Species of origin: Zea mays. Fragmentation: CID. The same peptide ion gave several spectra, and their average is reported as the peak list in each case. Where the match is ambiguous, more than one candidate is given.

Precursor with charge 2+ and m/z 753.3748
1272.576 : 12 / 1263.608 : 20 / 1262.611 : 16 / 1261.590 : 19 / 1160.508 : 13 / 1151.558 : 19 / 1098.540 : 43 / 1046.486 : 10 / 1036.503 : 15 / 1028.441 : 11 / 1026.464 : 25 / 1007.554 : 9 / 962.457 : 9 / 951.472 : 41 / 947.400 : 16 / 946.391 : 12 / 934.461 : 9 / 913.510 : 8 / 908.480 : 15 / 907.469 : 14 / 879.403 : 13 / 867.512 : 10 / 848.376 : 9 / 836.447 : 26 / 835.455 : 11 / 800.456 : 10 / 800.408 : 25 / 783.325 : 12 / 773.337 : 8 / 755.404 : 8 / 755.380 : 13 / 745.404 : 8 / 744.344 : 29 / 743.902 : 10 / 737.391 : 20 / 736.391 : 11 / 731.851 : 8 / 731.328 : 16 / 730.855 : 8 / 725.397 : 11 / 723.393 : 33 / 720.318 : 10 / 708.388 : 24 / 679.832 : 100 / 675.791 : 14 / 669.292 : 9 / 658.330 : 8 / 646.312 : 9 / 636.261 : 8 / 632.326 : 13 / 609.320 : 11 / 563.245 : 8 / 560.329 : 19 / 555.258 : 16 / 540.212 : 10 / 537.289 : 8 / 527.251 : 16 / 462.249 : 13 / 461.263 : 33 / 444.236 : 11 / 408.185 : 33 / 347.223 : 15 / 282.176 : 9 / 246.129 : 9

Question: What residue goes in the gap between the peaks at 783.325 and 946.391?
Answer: With a residue mass of 163.063, tyrosine (Y) matches the gap of 163.066.

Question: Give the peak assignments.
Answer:
- y3 +LSK, 347.223
- y4 +N, 461.263
- y5 +V, 560.329
- y6 +Y, 723.393
- y8 +NN, 951.472
- y9 +F, 1098.540
- y10 +Y, 1261.590
- y11^2 +P, 679.832
- b3 +FPY, 408.185
- b5 +FN, 669.292
- b6 +N, 783.325
- b7 +Y, 946.391
- b10 +VNL, 1272.576
- y4-NH3, 444.236
- b8-NH3, 1028.441
- PYFNN internal, 636.261
- y10 isotope, 1262.611
- y10 2nd isotope, 1263.608

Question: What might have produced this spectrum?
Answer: FPYFNNYVNLSK
Probability correct: 99%
Alternative assignments: nothing close

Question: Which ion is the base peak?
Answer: m/z 679.832 = y11^2; the last 11 residues (PYFNNYVNLSK), charge 2+.

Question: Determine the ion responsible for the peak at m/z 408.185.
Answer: m/z 408.185 is identified as b3, representing the first 3 residues (FPY), charge 1+.